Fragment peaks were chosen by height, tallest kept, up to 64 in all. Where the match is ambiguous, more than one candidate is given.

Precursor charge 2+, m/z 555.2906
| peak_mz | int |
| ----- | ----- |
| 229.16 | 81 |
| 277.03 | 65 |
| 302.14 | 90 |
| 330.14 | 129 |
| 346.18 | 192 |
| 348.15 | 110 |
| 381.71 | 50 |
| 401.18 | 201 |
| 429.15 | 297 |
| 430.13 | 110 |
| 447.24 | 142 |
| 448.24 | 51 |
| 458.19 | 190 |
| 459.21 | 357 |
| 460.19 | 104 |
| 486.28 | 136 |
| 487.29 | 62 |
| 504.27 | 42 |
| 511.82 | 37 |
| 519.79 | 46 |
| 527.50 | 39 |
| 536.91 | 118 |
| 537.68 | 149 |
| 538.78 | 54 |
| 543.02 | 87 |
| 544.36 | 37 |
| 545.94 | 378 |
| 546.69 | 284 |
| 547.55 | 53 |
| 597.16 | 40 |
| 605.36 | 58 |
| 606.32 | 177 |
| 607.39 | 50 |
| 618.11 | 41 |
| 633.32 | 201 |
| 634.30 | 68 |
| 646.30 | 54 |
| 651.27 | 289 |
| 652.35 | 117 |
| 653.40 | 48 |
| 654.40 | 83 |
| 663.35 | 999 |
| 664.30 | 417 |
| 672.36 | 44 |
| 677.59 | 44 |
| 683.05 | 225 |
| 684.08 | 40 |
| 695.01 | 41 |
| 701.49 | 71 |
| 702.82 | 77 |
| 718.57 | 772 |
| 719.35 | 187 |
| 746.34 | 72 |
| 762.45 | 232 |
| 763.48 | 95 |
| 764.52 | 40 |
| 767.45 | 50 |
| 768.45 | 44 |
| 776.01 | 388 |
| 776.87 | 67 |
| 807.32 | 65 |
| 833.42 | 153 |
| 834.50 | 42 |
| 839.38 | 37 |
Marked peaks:
- y3+ +NGR, 346.18
- y4+ +L, 459.21
- y5+ +F, 606.32
- y6+ +G, 663.35
- y7+ +V, 762.45
- y7++, 381.71
- y8+ +A, 833.42
- b2+ +EF, 277.03
- b3+ +A, 348.15
- b4+ +V, 447.24
- b5+ +G, 504.27
- b6+ +F, 651.27
- y6-NH3+, 646.30
- b3-H2O+, 330.14
- b4-H2O+, 429.15
- b5-H2O+, 486.28
- b6-H2O+, 633.32
- b7-H2O+, 746.34
- precursor-H2O++, 545.94
- b4-H2O+ 13C, 430.13
- b4+ 13C, 448.24
- y4+ 13C, 460.19
- y5+ 13C, 607.39
- b6-H2O+ 13C, 634.30
- b6+ 13C, 652.35
- y6+ 13C, 664.30
- y7+ 13C, 763.48
- y8+ 13C, 834.50
Candidate peptides:
1. EFAVGFLNGR [near certain]
Elemental formula: C51H76N14O14; Theoretical neutral mass: 1108.5665 Da; Precursor mass error: +0.1 ppm; Bond coverage: 6 of 9; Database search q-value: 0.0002; Protein: Protein disulfide-isomerase (KP509_28G020200, A0A8T2RBT0); Stretches of unproven order: E1-F2, N8-R10

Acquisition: organism=Ceratopteris richardii. Recorded for this sample: run type: fraction series; material: frond extract; extract: native extract, size exclusion chromatography. Protease for the digest: trypsin. Instrument | Orbitrap Fusion. Fragment masses are of low resolution, good to about 0.5 m/z.